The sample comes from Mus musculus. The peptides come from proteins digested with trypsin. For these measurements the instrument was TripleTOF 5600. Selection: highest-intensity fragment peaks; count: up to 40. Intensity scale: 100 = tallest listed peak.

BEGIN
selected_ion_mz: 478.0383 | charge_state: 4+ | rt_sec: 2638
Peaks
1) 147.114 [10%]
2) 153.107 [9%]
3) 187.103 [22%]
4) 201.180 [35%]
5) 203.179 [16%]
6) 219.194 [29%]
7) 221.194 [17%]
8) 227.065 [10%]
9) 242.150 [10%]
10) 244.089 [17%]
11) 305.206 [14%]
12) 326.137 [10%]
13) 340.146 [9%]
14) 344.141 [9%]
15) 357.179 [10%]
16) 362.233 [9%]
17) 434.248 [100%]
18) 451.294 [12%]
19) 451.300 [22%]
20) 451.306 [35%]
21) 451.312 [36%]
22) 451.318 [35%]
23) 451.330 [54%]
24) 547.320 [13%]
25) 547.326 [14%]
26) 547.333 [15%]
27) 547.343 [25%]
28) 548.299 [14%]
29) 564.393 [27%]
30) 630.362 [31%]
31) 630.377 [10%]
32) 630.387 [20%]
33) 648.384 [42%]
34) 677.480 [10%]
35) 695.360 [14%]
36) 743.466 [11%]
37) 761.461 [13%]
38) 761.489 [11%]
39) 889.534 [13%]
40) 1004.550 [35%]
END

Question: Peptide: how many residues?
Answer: 11 residues.

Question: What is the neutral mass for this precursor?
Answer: Subtract 1.00728 from the m/z and multiply the result by 4: 1908.124 Da.

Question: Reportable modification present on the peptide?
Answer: Yes, it bears an iTRAQ 8-plex tag on the N-terminus and an iTRAQ 8-plex tag on K11.

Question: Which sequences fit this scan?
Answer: [+304.2054]-ELTLQDVELLK[+304.2054]
Est. probability: 0.99

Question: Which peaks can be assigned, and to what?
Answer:
- 434.248: b1
- 648.384: b3
- 451.318: y1
- 1004.550: b6
- 564.393: y2
- 547.343: b2
- 889.534: b5
- 761.461: b4
- 743.466: b4-18
- 630.377: b3-18
- 677.480: y3
- 344.141: DVE internal

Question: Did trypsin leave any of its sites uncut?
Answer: Count: 0.